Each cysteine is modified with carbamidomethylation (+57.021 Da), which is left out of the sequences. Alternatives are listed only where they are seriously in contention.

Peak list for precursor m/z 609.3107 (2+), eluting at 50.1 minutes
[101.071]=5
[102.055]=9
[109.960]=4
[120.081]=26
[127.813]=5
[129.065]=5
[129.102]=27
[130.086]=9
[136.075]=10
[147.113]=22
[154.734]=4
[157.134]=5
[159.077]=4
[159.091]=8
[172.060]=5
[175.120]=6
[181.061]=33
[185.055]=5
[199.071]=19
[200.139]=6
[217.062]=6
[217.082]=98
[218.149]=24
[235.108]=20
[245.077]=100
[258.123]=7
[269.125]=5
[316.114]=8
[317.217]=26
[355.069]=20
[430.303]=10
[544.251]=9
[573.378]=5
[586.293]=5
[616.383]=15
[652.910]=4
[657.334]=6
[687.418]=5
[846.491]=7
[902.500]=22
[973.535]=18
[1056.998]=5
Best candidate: DEAGGTAWLVAK (prob. 99%)
Modifications: none
Formula: C54H84N14O18
Calculated mass: 1216.6088 Da
Explained intensity: 67%
Bond coverage: 8 of 11
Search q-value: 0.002
Explained peaks: 147.11 -> y1 | 218.15 -> y2 | 317.22 -> y3 | 430.30 -> y4 | 616.38 -> y5 | 687.42 -> y6 | 902.50 -> y9 | 973.54 -> y10 | 245.08 -> b2 | 316.11 -> b3 | 129.10 -> y1-18 | 130.09 -> y1-17 | 200.14 -> y2-18 | 217.08 -> a2 | 101.07 -> AG-28 internal | 129.07 -> AG internal | 159.08 -> GT internal | 258.12 -> AW internal | 102.06 -> E immonium | 159.09 -> W immonium

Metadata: Proteolytic enzyme: trypsin. The measurements were made on Q Exactive.